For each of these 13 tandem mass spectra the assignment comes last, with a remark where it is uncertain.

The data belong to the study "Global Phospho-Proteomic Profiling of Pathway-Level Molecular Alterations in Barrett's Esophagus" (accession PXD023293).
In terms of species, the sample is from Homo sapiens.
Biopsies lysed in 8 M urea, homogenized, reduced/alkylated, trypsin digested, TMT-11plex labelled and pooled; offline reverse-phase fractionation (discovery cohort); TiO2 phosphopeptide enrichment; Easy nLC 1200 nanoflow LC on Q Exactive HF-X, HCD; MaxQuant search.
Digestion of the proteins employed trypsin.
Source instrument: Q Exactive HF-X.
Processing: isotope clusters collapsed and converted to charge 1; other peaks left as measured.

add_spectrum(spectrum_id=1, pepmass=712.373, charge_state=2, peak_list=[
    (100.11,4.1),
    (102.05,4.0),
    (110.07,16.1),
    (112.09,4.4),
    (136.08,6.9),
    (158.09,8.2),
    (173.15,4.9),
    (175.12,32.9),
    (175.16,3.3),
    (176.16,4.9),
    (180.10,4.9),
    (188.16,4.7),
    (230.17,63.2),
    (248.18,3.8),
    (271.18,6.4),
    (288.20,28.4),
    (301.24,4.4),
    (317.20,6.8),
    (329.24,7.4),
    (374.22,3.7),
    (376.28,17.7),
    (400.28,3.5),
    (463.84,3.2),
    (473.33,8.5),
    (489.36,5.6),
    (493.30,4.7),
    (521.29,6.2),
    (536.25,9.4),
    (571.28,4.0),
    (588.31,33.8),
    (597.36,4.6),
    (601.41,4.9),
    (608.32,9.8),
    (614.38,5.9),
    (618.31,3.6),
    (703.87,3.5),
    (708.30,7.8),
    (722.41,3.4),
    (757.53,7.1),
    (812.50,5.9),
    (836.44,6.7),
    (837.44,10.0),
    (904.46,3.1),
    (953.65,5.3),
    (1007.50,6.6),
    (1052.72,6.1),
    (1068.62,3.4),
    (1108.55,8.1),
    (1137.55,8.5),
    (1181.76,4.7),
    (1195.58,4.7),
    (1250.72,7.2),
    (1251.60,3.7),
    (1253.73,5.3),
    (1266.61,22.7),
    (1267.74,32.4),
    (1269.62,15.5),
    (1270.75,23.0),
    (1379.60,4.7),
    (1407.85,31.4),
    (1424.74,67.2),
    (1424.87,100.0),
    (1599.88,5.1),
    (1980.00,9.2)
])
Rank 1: [TMT6plex]-SGFSLDNGELR - 99%
Share of listed intensity explained: 30% | Species: Homo sapiens | Measured neutral mass: 1422.731 Da
Fragment matches: cleaved tag 230.17; y(5) 588.31; y(1) 175.12; y(2) 288.20; b(4) 608.32; y(1)-NH3 158.09; b(1) 317.20; b(6) 836.44; b(8) 1007.50; y(2)-NH3 271.18; b(3) 521.29; a(3) 493.30; immonium R-NH3 112.09; y(5)-NH3 571.28; immonium E 102.05; b(2) 374.22

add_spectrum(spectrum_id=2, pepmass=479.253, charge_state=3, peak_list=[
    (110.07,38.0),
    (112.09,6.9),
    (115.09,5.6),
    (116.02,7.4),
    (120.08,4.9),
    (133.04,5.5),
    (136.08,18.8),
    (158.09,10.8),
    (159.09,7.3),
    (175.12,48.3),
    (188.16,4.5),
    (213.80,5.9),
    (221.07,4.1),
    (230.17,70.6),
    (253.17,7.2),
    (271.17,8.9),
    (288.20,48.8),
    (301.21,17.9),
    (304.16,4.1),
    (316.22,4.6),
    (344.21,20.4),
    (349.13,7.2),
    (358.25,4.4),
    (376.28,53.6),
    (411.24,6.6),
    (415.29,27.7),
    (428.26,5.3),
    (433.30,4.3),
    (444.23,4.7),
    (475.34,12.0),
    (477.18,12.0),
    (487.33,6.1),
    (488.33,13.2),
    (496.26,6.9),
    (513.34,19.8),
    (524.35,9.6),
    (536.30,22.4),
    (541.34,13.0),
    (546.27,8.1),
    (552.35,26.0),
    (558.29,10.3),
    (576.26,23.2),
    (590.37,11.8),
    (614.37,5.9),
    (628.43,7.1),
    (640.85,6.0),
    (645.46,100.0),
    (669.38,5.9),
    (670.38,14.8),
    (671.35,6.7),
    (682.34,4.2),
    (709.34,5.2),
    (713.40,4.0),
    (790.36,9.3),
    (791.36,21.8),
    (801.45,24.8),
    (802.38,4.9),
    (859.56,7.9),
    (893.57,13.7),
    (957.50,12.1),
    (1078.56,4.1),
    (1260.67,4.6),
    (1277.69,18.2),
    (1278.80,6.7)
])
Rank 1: [TMT6plex]-APC[Carbamidomethyl]C[Carbamidomethyl]GADVK[TMT6plex] - 90%
Share of listed intensity explained: 19% | Species: Homo sapiens | Measured neutral mass: 1434.737 Da
Fragment matches: cleaved tag 230.17; y(1) 376.28; b(1) 301.21; y(2) 475.34; y(3) 590.37; b(3) 558.29; immonium C(cam) 133.04

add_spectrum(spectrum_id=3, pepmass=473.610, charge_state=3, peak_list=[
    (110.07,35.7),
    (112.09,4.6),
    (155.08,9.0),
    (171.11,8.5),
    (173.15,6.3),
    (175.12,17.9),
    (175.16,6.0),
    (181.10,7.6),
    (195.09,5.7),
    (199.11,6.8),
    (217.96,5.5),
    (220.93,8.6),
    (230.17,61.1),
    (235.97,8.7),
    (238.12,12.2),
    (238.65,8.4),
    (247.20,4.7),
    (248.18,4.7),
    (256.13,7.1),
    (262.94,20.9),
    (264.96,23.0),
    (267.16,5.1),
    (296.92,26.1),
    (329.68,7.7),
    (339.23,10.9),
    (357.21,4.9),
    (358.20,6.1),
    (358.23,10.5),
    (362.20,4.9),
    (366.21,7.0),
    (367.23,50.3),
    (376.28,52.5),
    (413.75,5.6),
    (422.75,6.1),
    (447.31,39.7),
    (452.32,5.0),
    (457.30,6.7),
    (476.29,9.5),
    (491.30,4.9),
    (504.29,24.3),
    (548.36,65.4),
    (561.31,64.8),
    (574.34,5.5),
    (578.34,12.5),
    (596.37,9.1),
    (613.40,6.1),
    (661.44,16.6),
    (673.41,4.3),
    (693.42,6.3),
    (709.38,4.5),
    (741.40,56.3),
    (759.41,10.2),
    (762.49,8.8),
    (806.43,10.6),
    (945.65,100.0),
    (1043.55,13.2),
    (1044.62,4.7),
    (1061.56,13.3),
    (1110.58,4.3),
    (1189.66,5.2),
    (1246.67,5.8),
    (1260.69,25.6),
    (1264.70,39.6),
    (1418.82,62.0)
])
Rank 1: [TMT6plex]-QVRPMSDK[TMT6plex] - 99%
Share of listed intensity explained: 30% | Species: Homo sapiens | Measured neutral mass: 1417.808 Da
Fragment matches: y(3)-NH3 561.31; precursor 1418.82; cleaved tag 230.17; y(1) 376.28; b(7) 1043.55; y(3) 578.34; y(5) 806.43; b(1) 358.23; b(3)-NH3 596.37; b(2) 457.30; b(4)-NH3 693.42; b(3) 613.40; y(2) 491.30; immonium R-NH3 112.09; y(4) 709.38

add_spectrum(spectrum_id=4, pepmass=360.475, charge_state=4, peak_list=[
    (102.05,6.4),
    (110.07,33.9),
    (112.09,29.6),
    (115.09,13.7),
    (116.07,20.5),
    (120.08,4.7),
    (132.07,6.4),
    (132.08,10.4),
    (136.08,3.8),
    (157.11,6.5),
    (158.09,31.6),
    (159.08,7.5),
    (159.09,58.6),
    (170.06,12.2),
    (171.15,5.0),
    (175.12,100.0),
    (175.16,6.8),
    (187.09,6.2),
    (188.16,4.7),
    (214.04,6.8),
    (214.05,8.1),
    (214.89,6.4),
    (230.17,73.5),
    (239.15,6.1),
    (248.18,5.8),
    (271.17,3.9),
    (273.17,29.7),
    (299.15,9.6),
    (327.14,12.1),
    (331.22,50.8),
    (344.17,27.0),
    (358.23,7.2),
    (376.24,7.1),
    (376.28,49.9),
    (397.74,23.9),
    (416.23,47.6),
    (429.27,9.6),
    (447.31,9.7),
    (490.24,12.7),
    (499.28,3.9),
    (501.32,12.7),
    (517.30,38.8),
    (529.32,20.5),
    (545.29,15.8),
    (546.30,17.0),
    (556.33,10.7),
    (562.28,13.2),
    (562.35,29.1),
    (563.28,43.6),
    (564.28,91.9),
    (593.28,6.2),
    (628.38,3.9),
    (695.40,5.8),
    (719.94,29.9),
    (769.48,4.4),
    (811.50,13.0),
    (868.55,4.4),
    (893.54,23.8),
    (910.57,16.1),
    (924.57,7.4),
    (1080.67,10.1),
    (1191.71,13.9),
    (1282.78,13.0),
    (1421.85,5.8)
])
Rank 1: [TMT6plex]-EGLVVRPQRR - 99%
Share of listed intensity explained: 42% | Species: Homo sapiens | Measured neutral mass: 1437.871 Da
Fragment matches: y(1) 175.12; cleaved tag 230.17; y(2) 331.22; b(2) 416.23; y(1)-NH3 158.09; precursor(2+) 719.94; immonium R-NH3 112.09; y(6)-NH3(2+) 397.74; y(7)-NH3 893.54; b(3) 529.32; y(7) 910.57; y(6) 811.50; a(3) 501.32; y(4) 556.33; y(9) 1080.67; y(1)-H2O 157.11; immonium E 102.05; y(5)-NH3 695.40; y(6)(3+) 271.17; b(4) 628.38

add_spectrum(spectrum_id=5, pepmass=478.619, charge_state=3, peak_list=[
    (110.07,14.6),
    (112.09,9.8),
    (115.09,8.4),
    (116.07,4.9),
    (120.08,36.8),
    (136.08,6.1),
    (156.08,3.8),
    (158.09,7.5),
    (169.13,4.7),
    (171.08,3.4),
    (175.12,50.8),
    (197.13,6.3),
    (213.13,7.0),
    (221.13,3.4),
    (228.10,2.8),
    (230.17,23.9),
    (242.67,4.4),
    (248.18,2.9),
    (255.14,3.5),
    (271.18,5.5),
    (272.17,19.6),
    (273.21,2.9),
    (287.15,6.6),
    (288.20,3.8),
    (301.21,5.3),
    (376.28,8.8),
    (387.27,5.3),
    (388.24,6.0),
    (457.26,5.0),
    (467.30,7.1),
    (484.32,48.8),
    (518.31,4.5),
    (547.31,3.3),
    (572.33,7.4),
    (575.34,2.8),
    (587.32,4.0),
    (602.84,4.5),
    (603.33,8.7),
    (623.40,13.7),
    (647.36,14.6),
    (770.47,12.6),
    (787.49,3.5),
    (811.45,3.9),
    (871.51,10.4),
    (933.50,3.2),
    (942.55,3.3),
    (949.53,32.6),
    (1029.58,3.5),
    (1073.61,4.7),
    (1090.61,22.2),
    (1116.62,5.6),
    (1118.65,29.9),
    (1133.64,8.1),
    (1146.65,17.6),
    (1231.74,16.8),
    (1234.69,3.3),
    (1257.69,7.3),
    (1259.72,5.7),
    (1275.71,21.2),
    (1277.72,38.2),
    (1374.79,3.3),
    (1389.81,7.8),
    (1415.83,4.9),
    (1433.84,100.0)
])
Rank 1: [TMT6plex]-ASSATFRPVIR - 99%
Share of listed intensity explained: 61% | Species: Homo sapiens | Measured neutral mass: 1432.835 Da
Fragment matches: precursor 1433.84; y(1) 175.12; y(4) 484.32; immonium F 120.08; a(9) 1118.65; cleaved tag 230.17; b(9) 1146.65; a(10) 1231.74; b(5) 647.36; y(5)-NH3 623.40; y(6)-NH3 770.47; y(7)-NH3 871.51; immonium R-NH3 112.09; y(10) 1133.64; y(1)-NH3 158.09; y(4)-NH3 467.30; b(2) 388.24; b(10) 1259.72; y(10)-NH3 1116.62; y(2)-NH3 271.18; y(3) 387.27; b(1) 301.21; b(3)-H2O 457.26; y(4)(2+) 242.67; y(2) 288.20; y(6) 787.49; y(8)-NH3 942.55; b(7)-NH3 933.50; a(1) 273.21

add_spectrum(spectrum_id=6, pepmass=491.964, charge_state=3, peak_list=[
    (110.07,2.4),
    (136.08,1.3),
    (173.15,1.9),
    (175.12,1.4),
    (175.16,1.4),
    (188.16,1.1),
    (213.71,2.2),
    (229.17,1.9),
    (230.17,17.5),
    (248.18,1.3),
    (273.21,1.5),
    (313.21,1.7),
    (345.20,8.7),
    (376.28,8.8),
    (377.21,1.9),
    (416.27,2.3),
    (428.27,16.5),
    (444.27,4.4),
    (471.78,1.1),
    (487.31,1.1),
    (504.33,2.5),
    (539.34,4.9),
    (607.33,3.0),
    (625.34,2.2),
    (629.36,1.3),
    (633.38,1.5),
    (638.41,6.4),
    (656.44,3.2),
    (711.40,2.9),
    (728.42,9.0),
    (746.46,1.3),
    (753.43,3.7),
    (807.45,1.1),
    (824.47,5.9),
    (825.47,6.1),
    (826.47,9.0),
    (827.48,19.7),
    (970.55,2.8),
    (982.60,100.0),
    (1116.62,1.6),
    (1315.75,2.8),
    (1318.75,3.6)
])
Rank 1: [TMT6plex]-RVQDLEQK[TMT6plex] - 90%
Share of listed intensity explained: 17% | Species: Homo sapiens | Measured neutral mass: 1472.870 Da
Fragment matches: cleaved tag 230.17; b(4) 728.42; y(1) 376.28; b(4)-NH3 711.40; b(6) 970.55; y(2) 504.33; y(3) 633.38; y(4) 746.46; y(2)-NH3 487.31

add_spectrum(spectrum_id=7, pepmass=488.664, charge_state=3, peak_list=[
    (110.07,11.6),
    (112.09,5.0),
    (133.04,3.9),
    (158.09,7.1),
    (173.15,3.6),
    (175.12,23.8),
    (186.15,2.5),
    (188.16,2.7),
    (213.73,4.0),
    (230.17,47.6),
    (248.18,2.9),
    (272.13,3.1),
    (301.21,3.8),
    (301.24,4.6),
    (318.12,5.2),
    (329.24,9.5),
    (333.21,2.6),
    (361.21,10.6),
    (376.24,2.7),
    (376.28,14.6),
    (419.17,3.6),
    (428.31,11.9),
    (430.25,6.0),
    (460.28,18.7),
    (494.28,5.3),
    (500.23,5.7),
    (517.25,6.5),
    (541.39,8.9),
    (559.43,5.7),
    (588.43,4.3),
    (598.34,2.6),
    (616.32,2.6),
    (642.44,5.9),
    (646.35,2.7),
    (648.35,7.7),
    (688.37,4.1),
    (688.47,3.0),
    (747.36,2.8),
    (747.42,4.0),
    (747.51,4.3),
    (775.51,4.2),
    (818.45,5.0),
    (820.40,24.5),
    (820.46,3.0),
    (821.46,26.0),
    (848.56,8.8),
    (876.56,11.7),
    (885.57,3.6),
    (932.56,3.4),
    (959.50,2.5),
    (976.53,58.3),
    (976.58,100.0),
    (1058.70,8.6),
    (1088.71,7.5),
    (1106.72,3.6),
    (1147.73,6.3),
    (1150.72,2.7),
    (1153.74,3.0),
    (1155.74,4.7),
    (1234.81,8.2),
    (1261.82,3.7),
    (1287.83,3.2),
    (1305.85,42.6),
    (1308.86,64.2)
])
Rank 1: [TMT6plex]-K[TMT6plex]TSTVLK[TMT6plex] - 80% or something else - 20%
Measured neutral mass: 1462.970 Da
Fragment matches: cleaved tag 230.17; y(1) 376.28; b(4) 876.56; a(4) 848.56; b(6) 1088.71; a(1) 559.43; y(3) 588.43; a(3) 747.51; b(3) 775.51; b(2) 688.47

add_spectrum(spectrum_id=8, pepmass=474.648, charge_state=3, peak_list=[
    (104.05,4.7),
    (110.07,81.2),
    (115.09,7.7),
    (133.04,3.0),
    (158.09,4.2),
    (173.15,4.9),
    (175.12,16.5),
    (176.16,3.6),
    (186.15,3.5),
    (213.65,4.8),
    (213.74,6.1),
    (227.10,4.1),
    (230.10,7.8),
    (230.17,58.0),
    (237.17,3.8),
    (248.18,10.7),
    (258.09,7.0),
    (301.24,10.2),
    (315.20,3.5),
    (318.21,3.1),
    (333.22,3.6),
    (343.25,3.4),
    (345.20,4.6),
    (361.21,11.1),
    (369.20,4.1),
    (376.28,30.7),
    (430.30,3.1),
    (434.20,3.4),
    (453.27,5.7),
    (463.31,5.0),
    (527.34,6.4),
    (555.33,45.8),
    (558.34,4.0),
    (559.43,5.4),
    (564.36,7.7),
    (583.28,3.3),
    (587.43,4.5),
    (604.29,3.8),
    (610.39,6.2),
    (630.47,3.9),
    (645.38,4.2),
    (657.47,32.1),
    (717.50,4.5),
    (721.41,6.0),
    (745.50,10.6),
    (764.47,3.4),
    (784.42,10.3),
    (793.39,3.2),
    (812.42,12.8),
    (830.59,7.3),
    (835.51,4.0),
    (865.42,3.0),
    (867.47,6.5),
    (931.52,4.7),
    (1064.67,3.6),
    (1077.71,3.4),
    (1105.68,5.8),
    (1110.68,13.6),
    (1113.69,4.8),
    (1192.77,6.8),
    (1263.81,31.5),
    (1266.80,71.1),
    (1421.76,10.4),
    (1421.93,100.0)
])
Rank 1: [TMT6plex]-K[TMT6plex]ASITSK[TMT6plex] - 55% or [TMT6plex]-K[TMT6plex]ASLTSK[TMT6plex] - 35%
Measured neutral mass: 1420.922 Da
Fragment matches (first sequence): precursor 1421.93; cleaved tag 230.17; y(1) 376.28; b(3) 745.50; y(3) 564.36; a(1) 559.43; y(2) 463.31; b(1) 587.43; a(3) 717.50; y(6) 835.51; a(2) 630.47; y(5) 764.47

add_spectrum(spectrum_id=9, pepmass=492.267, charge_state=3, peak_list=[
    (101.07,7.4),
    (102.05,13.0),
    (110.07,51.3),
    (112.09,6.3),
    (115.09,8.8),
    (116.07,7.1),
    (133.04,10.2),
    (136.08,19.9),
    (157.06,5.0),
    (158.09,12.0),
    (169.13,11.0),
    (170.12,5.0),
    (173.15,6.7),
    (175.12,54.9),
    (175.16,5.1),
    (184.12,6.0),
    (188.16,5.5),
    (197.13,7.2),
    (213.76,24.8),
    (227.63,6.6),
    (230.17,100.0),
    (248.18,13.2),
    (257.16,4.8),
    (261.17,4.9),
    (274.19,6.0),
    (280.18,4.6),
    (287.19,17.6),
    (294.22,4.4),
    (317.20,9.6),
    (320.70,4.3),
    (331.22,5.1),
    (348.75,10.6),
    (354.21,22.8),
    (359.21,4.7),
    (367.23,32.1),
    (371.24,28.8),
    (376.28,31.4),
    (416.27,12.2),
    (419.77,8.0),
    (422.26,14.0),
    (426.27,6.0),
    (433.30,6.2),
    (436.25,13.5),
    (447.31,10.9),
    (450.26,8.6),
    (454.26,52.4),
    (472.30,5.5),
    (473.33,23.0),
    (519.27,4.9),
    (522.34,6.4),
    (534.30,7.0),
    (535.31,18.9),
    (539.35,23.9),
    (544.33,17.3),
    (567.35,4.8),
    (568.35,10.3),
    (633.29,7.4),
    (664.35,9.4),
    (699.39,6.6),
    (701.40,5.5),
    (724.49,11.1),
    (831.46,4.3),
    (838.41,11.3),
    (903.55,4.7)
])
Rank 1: [TMT6plex]-HSLASSEYPVR - 99%
Share of listed intensity explained: 53% | Species: Homo sapiens | Measured neutral mass: 1473.779 Da
Fragment matches: cleaved tag 230.17; y(1) 175.12; b(2) 454.26; immonium H 110.07; b(1) 367.23; y(3) 371.24; a(3) 539.35; y(3)-NH3 354.21; immonium Y 136.08; b(2)-H2O 436.25; immonium E 102.05; y(1)-NH3 158.09; y(4) 534.30; b(2)(2+) 227.63; immonium R-NH3 112.09; y(2) 274.19; b(1)(2+) 184.12; a(2) 426.27; b(3) 567.35; y(2)-NH3 257.16

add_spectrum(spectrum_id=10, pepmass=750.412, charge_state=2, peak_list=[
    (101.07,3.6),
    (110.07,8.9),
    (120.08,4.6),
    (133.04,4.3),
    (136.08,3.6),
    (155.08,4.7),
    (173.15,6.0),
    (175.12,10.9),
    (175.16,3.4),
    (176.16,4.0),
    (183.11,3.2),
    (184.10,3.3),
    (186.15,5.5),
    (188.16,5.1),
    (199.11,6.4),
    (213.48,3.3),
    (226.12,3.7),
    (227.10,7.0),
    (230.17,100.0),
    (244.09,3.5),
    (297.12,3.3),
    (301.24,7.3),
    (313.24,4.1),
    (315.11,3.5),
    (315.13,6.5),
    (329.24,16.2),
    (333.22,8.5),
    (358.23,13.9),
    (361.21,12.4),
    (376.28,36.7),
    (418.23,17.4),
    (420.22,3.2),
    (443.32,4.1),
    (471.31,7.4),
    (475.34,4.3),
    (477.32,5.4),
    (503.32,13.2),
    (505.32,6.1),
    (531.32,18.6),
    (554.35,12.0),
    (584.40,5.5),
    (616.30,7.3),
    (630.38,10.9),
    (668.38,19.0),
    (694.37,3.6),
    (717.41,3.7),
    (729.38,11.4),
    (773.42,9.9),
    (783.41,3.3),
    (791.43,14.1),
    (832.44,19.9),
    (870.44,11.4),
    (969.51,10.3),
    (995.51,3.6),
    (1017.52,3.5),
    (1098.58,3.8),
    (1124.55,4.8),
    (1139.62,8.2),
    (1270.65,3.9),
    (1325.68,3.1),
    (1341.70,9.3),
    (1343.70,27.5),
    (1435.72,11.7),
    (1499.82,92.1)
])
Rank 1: [TMT6plex]-MGIVSDYEK[TMT6plex] - 99%
Share of listed intensity explained: 58% | Species: Homo sapiens | Measured neutral mass: 1498.809 Da
Fragment matches: cleaved tag 230.17; precursor 1499.82; y(1) 376.28; b(6) 832.44; y(3) 668.38; b(3) 531.32; b(2) 418.23; a(3) 503.32; b(1) 361.21; y(5) 870.44; b(4) 630.38; y(6) 969.51; a(1) 333.22; y(8) 1139.62; y(2) 505.32; b(8) 1124.55; b(5) 717.41; immonium Y 136.08; b(7) 995.51; y(4) 783.41

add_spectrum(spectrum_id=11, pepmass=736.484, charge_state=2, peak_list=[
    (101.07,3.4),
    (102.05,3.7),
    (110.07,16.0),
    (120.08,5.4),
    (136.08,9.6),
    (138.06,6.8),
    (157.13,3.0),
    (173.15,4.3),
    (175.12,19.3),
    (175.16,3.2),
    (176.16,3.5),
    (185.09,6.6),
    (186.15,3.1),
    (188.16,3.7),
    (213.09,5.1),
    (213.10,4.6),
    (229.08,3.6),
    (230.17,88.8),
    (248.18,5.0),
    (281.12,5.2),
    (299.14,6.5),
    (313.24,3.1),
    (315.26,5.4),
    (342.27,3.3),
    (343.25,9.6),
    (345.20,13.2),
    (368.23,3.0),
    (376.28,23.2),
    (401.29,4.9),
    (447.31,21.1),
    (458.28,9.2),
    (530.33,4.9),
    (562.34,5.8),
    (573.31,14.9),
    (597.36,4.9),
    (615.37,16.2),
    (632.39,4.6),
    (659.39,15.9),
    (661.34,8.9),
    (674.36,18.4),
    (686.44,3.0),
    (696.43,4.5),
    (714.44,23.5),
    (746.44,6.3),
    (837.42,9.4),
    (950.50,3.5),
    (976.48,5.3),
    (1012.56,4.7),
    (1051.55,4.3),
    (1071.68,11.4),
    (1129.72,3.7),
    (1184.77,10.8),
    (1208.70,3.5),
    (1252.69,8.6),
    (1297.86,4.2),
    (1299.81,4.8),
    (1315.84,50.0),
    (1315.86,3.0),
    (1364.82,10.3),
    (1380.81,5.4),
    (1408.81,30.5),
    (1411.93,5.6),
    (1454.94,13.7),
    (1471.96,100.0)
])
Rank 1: [TMT6plex]-LIK[TMT6plex]EELIR - 85% or [TMT6plex]-LLK[TMT6plex]EELLR - 5%
Share of listed intensity explained: 37% | Measured neutral mass: 1470.953 Da
Fragment matches (first sequence): precursor 1471.96; cleaved tag 230.17; y(1) 175.12; b(5) 1071.68; b(6) 1184.77; b(1) 343.25; a(1) 315.26; y(4) 530.33; y(3) 401.29; b(7) 1297.86; immonium E 102.05; y(7) 1129.72

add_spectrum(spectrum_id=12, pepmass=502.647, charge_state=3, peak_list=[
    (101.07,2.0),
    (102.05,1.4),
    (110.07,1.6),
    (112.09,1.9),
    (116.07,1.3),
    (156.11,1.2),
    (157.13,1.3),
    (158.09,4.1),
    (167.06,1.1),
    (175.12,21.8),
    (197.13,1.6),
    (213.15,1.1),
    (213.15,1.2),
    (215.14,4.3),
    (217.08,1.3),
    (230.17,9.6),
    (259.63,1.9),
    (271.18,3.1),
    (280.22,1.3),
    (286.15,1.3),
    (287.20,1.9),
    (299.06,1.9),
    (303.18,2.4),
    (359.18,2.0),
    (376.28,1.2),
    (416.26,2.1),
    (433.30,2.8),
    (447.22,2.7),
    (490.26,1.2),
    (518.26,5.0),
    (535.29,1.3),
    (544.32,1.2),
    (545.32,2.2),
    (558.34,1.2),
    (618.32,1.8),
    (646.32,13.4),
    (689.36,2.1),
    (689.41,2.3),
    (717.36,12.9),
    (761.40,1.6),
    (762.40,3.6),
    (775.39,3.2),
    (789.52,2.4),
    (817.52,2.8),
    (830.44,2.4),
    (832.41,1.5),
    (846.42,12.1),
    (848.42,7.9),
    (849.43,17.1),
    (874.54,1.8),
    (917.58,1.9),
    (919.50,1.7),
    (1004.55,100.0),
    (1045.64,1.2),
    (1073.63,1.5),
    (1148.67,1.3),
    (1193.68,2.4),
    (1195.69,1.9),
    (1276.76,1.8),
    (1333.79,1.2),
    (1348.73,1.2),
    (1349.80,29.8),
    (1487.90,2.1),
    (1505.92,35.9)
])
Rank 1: [TMT6plex]-K[TMT6plex]TEGAQGK[TMT6plex] - 90%
Share of listed intensity explained: 18% | Species: Homo sapiens | Measured neutral mass: 1504.919 Da
Fragment matches: precursor 1505.92; cleaved tag 230.17; b(3) 817.52; y(2) 433.30; a(3) 789.52; y(5) 689.41; immonium Q 101.07; b(4) 874.54; y(7) 919.50; b(6) 1073.63; immonium E 102.05; y(1) 376.28; a(6) 1045.64

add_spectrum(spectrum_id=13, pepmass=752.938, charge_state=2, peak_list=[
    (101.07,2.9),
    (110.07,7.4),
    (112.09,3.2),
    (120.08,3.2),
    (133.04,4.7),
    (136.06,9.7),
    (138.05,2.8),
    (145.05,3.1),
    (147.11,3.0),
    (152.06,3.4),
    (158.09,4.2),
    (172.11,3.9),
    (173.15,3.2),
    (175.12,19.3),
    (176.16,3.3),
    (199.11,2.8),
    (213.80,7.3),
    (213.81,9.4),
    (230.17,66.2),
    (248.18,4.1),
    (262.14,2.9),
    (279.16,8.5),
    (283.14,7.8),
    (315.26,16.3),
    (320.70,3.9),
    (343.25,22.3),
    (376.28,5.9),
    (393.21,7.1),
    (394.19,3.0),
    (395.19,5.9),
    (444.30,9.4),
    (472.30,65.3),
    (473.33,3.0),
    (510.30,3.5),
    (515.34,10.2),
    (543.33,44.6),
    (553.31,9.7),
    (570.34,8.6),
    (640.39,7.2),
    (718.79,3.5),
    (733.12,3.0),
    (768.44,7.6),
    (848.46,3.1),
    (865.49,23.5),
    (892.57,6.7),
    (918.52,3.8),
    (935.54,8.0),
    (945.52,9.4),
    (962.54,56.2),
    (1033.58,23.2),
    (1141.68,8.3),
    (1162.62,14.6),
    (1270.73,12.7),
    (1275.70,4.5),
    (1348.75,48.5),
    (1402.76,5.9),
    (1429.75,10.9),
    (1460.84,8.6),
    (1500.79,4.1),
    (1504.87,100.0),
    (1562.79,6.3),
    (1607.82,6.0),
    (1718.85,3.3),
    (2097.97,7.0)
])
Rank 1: [TMT6plex]-LEAPPPTPGQLR - 99%
Share of listed intensity explained: 70% | Species: Homo sapiens | Measured neutral mass: 1503.861 Da
Fragment matches: precursor 1504.87; cleaved tag 230.17; b(2) 472.30; y(9) 962.54; b(3) 543.33; y(8) 865.49; y(10) 1033.58; b(1) 343.25; y(1) 175.12; a(1) 315.26; y(11) 1162.62; a(3) 515.34; y(5)-NH3 553.31; y(9)-NH3 945.52; a(2) 444.30; y(5) 570.34; b(7) 935.54; internal PGQ 283.14; y(7) 768.44; b(4) 640.39; internal PPPT 393.21; internal EAPP 395.19; y(1)-NH3 158.09; immonium R-NH3 112.09; y(8)-NH3 848.46; immonium Q 101.07; internal PT 199.11